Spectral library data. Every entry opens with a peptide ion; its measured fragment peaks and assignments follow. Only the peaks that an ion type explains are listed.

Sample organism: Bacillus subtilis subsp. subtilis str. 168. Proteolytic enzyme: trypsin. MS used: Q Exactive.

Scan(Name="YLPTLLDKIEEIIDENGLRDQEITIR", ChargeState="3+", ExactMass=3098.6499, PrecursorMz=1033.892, peakList=[(136.076, 14, "imm Y"), (171.113, 2, "internal GL"), (175.119, 3, "y1"), (181.098, 3, "internal PT-H2O"), (199.108, 4, "internal PT"), (249.160, 15, "a2"), (277.155, 6, "b2"), (294.181, 4, "internal LPT-H2O"), (312.191, 6, "internal LPT"), (425.277, 2, "internal LPTL"), (540.305, 4, "internal PTLLD"), (570.330, 1, "b5-H2O"), (588.340, 1, "b5"), (657.860, 1, "y11++"), (668.398, 2, "internal PTLLDK"), (759.433, 2, "y6"), (1443.756, 6, "y12"), (1558.787, 1, "y13"), (1913.993, 3, "y16"), (2043.042, 9, "y17"), (2156.125, 13, "y18"), (2284.219, 13, "y19"), (2399.246, 15, "y20"), (2512.331, 17, "y21"), (2625.409, 9, "y22"), (2805.506, 4, "y24-H2O"), (2823.506, 100, "y24"), (3099.660, 52, "precursor")])
Est. probability: 0.99

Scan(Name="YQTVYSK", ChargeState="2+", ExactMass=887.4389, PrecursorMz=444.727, peakList=[(129.102, 20, "y1-H2O"), (130.086, 12, "y1-NH3"), (136.076, 100, "imm Y"), (147.113, 17, "y1"), (173.129, 4, "internal TV-CO"), (201.123, 5, "internal TV"), (212.103, 1, "internal QT-H2O"), (216.135, 3, "y2-H2O"), (230.114, 2, "internal QT"), (234.145, 13, "y2"), (251.103, 2, "internal YS"), (275.101, 3, "b2-NH3"), (292.129, 5, "b2"), (379.199, 1, "y3-H2O"), (397.208, 15, "y3"), (496.278, 2, "y4"), (597.326, 11, "y5"), (708.357, 8, "y6-NH3"), (725.379, 3, "y6")])
Est. probability: 0.99

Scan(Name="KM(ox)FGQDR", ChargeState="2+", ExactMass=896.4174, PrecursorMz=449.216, peakList=[(158.091, 6, "y1-NH3"), (175.119, 40, "y1"), (212.139, 22, "b2-CH4SO"), (417.217, 14, "precursor-CH4SO++"), (440.702, 7, "precursor-NH3++"), (475.225, 26, "y4"), (622.298, 100, "y5"), (705.329, 69, "y6-CH4SO"), (769.331, 19, "y6")])
Est. probability: 0.99

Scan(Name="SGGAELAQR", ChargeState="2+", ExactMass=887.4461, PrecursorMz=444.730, peakList=[(101.071, 16, "imm Q"), (102.056, 7, "imm E"), (112.087, 3, "imm R-NH3"), (117.066, 36, "a2"), (129.066, 19, "internal GA"), (145.061, 66, "b2"), (158.092, 5, "y1-NH3"), (173.092, 3, "internal AE-CO"), (175.119, 41, "y1"), (184.072, 6, "b3-H2O"), (186.088, 9, "internal GGA"), (200.103, 6, "internal AQ"), (201.087, 12, "internal AE"), (202.082, 100, "b3"), (245.123, 19, "a4"), (258.108, 12, "internal GAE"), (273.120, 14, "b4"), (286.151, 7, "y2-NH3"), (303.177, 22, "y2"), (315.128, 3, "internal GGAE"), (357.188, 11, "y3-NH3"), (371.195, 3, "internal GAEL"), (374.214, 66, "y3"), (384.150, 4, "b5-H2O"), (402.163, 6, "b5"), (487.299, 81, "y4"), (598.329, 15, "y5-H2O"), (616.341, 76, "y5"), (687.378, 26, "y6"), (744.401, 45, "y7"), (801.423, 16, "y8")])
Est. probability: 0.99